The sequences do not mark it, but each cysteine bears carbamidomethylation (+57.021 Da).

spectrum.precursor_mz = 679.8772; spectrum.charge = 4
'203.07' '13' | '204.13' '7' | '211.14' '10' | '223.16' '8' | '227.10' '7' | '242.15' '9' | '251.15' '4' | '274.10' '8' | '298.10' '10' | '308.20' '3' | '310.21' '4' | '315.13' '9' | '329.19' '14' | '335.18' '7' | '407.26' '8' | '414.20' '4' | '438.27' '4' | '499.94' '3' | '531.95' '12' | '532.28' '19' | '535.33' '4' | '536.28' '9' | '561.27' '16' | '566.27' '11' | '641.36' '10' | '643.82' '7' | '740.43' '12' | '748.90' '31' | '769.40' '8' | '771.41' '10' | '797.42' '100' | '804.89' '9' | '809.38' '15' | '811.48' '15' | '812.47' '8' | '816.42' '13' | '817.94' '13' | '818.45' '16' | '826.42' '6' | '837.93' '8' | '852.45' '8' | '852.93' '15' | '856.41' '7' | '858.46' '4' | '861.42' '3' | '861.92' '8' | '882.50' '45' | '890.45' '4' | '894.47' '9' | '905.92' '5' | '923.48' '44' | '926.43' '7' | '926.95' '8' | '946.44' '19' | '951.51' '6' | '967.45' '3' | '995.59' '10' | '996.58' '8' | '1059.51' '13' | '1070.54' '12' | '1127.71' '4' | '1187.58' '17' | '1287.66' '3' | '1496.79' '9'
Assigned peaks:
y4	536.28
y7 +EGS	809.38
y8 +H	946.44
y9 +L	1059.51
y10 +Q	1187.58
y11^2 +V	643.82
y13 +PL	1496.79
y13^2	748.90
y14^2 +P	797.42
y14^3	531.95
b6	641.36
b7 +V	740.43
b9 +AA	882.50
b10 +L	995.59
y15-H2O^2	852.45
y15-NH3^2	852.93
b2-NH3	211.14
int(LH-CO)	223.16
int(LQ)	242.15
int(LH)	251.15
int(EGS)	274.10
int(PPL)	308.20
int(PLV)	310.21
int(PPLV)	407.26
int(LGNE)	414.20
int(PLVQ)	438.27
y14^3 isotope	532.28
Sequence: KVLGNEVAALQPPLVQLHEGSPYTR, 0.99
Mods: none | Formula: C122H198N34O36 | Calculated mass: 2715.4708 Da | Precursor mass error: +3.3 ppm | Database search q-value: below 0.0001 | Protein match: Collagen, type XVIII, alpha 1 (Col18a1, A0A1W2P6N8) | Residues: 150-174 | Protein's organism: Mus musculus | Measured neutral mass: 2715.480 Da | Residues the ladder does not order: K1-E6, P13-L14, E19-S21, P22-R25

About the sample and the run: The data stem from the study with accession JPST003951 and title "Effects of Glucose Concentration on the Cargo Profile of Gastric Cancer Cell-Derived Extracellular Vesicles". The sample is from Mus musculus. Conditions of this sample: strain: GAN-KP gastric cancer cells; material: extracellular vesicles from conditioned medium. Protease used: trypsin. MS instrument: Q Exactive.